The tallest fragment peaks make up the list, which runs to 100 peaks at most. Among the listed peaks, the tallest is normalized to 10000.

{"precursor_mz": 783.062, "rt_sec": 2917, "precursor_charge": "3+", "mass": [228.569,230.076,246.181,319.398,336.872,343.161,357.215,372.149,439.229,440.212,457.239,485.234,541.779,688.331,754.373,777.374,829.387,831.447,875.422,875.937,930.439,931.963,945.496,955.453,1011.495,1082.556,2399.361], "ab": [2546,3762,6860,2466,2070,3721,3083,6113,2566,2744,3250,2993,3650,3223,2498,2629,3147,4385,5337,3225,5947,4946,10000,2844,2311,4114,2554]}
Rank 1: AANDLLNKDFYHNSAANLEVK
Confidence: 90%
Elemental formula: C103H159N29O34
Explained intensity: 77%
Backbone bonds with an ion: 9 of 20
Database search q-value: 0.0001
Source protein: Mitochondrial outer membrane protein porin (ASPBRDRAFT_31085, A0A1L9UIC0)
Position in protein: 13-33
Assigned peaks: 945.496 -> y9 | 246.181 -> y2 | 372.149 -> b4 | 930.439 -> b17 2+ | 875.422 -> y15 2+ | 931.963 -> y16 2+ | 831.447 -> y8 | 1082.556 -> y10 | 230.076 -> int. ND | 343.161 -> int. NDL | 541.779 -> y10 2+ | 457.239 -> a5 | 688.331 -> y12-NH3 2+ | 829.387 -> b15-NH3 2+ | 357.215 -> y3-H2O | 485.234 -> b5 | 777.374 -> prec-NH3 3+ | 754.373 -> y13 2+

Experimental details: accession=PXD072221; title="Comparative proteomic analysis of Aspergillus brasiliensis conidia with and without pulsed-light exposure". The sample was sourced from Aspergillus brasiliensis CBS 101740. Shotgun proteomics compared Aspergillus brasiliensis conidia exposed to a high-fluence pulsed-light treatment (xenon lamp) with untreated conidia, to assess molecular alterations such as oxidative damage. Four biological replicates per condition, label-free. Sample conditions: strain: CBS 101740; material: conidia; treatment: pulsed light; dose: 1.24 J/cm2. The protease used was trypsin. Recorded on Q Exactive HF.